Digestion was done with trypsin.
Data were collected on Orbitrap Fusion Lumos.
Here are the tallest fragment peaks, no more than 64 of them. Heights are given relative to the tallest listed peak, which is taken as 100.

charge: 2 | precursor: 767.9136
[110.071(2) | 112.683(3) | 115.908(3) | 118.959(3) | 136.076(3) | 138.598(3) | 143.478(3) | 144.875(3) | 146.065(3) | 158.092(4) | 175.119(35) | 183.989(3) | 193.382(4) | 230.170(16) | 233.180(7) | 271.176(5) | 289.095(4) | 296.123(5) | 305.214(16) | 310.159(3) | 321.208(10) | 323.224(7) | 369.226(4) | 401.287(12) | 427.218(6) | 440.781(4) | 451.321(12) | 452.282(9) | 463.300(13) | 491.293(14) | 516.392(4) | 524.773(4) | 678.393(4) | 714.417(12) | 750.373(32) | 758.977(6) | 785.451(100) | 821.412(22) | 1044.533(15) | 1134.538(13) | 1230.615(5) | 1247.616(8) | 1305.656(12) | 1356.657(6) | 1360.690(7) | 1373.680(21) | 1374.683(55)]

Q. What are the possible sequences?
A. [TMTpro]-WSGDAPSELLR
Estimated confidence: 99%
Other candidates: none close

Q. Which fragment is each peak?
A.
175.119	y1
401.287	y3
714.417	y6
785.451	y7
1044.533	y10
491.293	b1
750.373	b4
821.412	b5
1134.538	b8
1247.616	b9
158.092	y1-17
271.176	y2-17
463.300	a1
427.218	int. PSEL
305.214	intact tag

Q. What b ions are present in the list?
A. b1, b4, b5, b8 and b9.

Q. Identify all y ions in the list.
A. y1, y3, y6, y7 and y10.